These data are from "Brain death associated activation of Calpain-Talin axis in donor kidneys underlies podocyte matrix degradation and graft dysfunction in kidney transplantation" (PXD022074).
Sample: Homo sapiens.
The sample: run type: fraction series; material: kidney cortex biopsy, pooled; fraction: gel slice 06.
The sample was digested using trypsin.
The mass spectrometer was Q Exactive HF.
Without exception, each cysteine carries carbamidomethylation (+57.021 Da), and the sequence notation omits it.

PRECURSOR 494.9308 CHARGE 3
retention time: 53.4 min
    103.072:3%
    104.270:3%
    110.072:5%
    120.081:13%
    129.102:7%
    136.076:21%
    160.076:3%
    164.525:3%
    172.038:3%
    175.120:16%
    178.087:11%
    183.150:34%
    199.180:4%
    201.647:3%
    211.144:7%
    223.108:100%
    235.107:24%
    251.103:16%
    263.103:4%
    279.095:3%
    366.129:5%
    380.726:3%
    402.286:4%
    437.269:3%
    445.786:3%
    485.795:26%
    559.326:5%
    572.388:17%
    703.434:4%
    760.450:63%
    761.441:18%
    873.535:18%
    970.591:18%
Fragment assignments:
Imm-F	120.081
Imm-Y	136.076
y1	175.120
int. PI-CO	183.150
y3 2+	201.647
int. PI	211.144
a2	223.108
int. DF-CO	235.107
b2	251.103
int. DF	263.103
int. YD	279.095
b3	366.129
y7 2+	380.726
y3	402.286
y8 2+	437.269
y9 2+	485.795
y10 2+	559.326
y5	572.388
y6	703.434
y7	760.450
y8	873.535
y9	970.591
Match: SYDFPIGMGIVKR [high]
Modifications: none | Formula: C68H107N17O18S | Precursor error: +0.3 ppm | Cleavages seen: 9 of 12 | Organism: Homo sapiens | Observed mass: 1481.771 Da | Order taken from the database: S1-Y2, G9-I10, V11-K12